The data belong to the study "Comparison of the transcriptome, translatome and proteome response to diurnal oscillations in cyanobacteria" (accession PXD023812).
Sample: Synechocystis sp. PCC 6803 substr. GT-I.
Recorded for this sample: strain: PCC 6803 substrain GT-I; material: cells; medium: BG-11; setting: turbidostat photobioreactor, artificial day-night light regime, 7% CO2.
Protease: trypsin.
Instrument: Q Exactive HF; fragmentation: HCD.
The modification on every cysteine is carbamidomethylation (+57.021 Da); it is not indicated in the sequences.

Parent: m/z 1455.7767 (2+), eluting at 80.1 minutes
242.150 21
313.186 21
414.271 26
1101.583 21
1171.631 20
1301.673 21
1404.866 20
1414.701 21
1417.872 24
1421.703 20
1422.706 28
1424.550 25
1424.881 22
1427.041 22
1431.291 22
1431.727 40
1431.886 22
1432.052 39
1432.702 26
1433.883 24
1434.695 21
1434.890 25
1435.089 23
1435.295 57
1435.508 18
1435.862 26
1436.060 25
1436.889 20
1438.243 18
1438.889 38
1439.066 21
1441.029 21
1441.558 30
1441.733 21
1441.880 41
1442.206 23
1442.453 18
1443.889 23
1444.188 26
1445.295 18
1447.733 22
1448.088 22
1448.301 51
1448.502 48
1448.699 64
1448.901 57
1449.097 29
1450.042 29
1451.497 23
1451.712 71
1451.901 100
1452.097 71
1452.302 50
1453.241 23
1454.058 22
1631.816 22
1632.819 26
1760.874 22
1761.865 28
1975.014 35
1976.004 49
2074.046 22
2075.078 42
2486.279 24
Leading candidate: LAGLAPNTVVTLESLMEAGIVTSNDGPLK
Assignment confidence: 90%
Modified residues: none; Formula: C127H216N32O43S; Precursor mass error: -1.1 ppm; Share of listed intensity explained: 17%; Bond coverage: 8 of 28; Protein match: Large ribosomal subunit protein uL15 (rplO, P73303); Location: 83-111; Precursor neutral mass: 2909.539 Da
Annotated peaks:
242.150 21 b3
313.186 21 ?
414.271 26 y4
1101.583 21 ?
1171.631 20 y12
1301.673 21 ?
1404.866 20 ?
1414.701 21 y14-NH3
1417.872 24 ?
1421.703 20 ?
1422.706 28 ?
1424.550 25 ?
1424.881 22 ?
1427.041 22 ?
1431.291 22 ?
1431.727 40 y14
1431.886 22 ?
1432.052 39 ?
1432.702 26 ?
1433.883 24 ?
1434.695 21 ?
1434.890 25 ?
1435.089 23 ?
1435.295 57 ?
1435.508 18 ?
1435.862 26 ?
1436.060 25 ?
1436.889 20 ?
1438.243 18 ?
1438.889 38 ?
1439.066 21 ?
1441.029 21 ?
1441.558 30 ?
1441.733 21 ?
1441.880 41 ?
1442.206 23 ?
1442.453 18 ?
1443.889 23 ?
1444.188 26 ?
1445.295 18 ?
1447.733 22 ?
1448.088 22 ?
1448.301 51 ?
1448.502 48 ?
1448.699 64 ?
1448.901 57 ?
1449.097 29 ?
1450.042 29 ?
1451.497 23 ?
1451.712 71 ?
1451.901 100 ?
1452.097 71 ?
1452.302 50 ?
1453.241 23 ?
1454.058 22 ?
1631.816 22 y16
1632.819 26 y16+i
1760.874 22 y17
1761.865 28 y17+i
1975.014 35 y19
1976.004 49 y19+i
2074.046 22 y20
2075.078 42 ?
2486.279 24 ?